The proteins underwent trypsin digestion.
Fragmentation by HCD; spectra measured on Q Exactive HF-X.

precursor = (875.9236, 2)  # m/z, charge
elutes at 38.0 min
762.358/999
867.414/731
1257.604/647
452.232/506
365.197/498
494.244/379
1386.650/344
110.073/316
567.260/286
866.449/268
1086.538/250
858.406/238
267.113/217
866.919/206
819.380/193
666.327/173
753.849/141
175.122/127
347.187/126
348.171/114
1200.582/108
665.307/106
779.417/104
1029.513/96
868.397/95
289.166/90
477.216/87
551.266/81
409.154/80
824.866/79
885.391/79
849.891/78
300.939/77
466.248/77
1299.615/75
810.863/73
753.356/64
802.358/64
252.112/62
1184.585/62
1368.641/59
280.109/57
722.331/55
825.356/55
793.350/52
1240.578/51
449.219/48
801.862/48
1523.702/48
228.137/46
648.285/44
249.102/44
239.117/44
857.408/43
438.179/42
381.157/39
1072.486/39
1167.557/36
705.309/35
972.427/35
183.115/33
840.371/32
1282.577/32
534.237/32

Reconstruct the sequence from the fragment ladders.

Given a precursor m/z of 875.9236 and a charge of 2+, the neutral mass equals 1749.833 Da.

y series, C-terminal residue first, counted from water plus a proton (19.018):
y1 175.122: +156.104 = R
y2 289.166: +114.044 = N
y3 452.232: +163.066 = Y
y4 567.260: +115.028 = D
y5 666.327: +99.067 = V
y6 779.417: +113.090 = L/I
y7 866.449: +87.032 = S
y8 1029.513: +163.064 = Y
y9 1086.538: +57.025 = G
y10 1200.582: +114.044 = N
y11 1257.604: +57.022 = G
y12 1386.650: +129.046 = E
y13 1523.702: +137.052 = H
Going from the last y ion to the whole peptide (MH+): 227.14 = a gap (could be A + R, or L/I + N, or Q + V, in either order)

b ladder, starting at 1.007 for a proton, read from the N-terminus:
b2 228.137: +227.130 = a gap (could be A + R, or L/I + N, or Q + V, in either order)
b3 365.197: +137.060 = H
b4 494.244: +129.047 = E
b5 551.266: +57.022 = G
b6 665.307: +114.041 = N
b7 722.331: +57.024 = G
b8 885.391: +163.060 = Y
b9 972.427: +87.036 = S
b11 1184.585: +212.158 = a gap (could be L/I + V, in either order)
b12 1299.615: +115.030 = D
Between the last b ion and the whole peptide (MH+ - H2O): 433.21 = a gap that this step does not resolve

So far the sequence reads [227.130]HEGNGYSLVDYNR, with masses in place of the unread parts. L stands for leucine or isoleucine, which have the same mass.

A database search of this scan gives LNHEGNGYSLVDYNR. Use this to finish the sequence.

The gap of 227.130 is LN, calculated 227.127.
Total: 1749.807 Da calculated, 1749.833 Da from the precursor.

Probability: 99%
Ions assigned: 762.358 [y13++], 867.414 [p-NH3++], 1257.604 [y11+], 452.232 [y3+], 365.197 [b3+], 494.244 [b4+], 1386.650 [y12+], 110.073 [Imm-H], 567.260 [y4+], 866.449 [y7+], 1086.538 [y9+], 267.113 [int HE], 866.919 [p-H2O++], 819.380 [y14++], 666.327 [y5+], 753.849 [y13-NH3++], 175.122 [y1+], 347.187 [b3-H2O+], 348.171 [b3-NH3+], 1200.582 [y10+], 665.307 [b6+], 779.417 [y6+], 1029.513 [y8+], 289.166 [y2+], 477.216 [b4-NH3+], 551.266 [b5+], 885.391 [b8+], 466.248 [a4+], 1299.615 [b12+], 810.863 [y14-NH3++], 753.356 [y13-H2O++], 252.112 [int NH], 1184.585 [b11+], 1368.641 [y12-H2O+], 722.331 [b7+], 1240.578 [y11-NH3+], 1523.702 [y13+], 228.137 [b2+], 648.285 [b6-NH3+], 249.102 [int HE-H2O], 239.117 [int HE-CO], 857.408 [a8+], 438.179 [int NHEG], 381.157 [int NHE], 1167.557 [b11-NH3+], 705.309 [b7-NH3+], 972.427 [b9+], 1282.577 [b12-NH3+], 534.237 [b5-NH3+]